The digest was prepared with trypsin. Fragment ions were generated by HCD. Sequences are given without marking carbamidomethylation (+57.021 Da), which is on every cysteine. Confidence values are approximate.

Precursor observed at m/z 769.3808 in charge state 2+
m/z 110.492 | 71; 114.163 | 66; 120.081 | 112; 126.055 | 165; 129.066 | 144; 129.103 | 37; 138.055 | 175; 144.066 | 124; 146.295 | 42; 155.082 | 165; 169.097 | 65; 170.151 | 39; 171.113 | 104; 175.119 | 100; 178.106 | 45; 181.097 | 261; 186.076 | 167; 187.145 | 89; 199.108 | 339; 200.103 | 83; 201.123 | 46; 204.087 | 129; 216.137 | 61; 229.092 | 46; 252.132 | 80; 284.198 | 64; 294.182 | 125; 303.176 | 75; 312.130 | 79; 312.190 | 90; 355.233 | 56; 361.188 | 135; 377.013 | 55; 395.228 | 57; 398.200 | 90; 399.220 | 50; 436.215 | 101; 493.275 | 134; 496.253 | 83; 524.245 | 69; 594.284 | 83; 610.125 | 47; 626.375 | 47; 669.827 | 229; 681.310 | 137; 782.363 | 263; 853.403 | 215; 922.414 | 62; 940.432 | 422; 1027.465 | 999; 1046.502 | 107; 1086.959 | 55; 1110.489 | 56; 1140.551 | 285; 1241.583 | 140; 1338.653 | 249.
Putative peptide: GAAPTISSATSSASSSR, near certain, 99%
Modified residues: none; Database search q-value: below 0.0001; Stretches of unproven order: G1-A2, S12-A13
What each peak is:
mz,ion
129.066,b_2
169.097,internal AP
171.113,internal PT-CO
175.119,y_1
181.097,internal PT-H2O
199.108,internal PT
200.103,b_3
201.123,internal IS
294.182,internal PTI-H2O
312.190,internal PTI
398.200,b_5
436.215,y_4
493.275,b_6-H2O
594.284,y_6
669.827,y_14 2+
681.310,y_7
782.363,y_8
853.403,y_9
922.414,y_10-H2O
940.432,y_10
1027.465,y_11
1140.551,y_12
1241.583,y_13
1338.653,y_14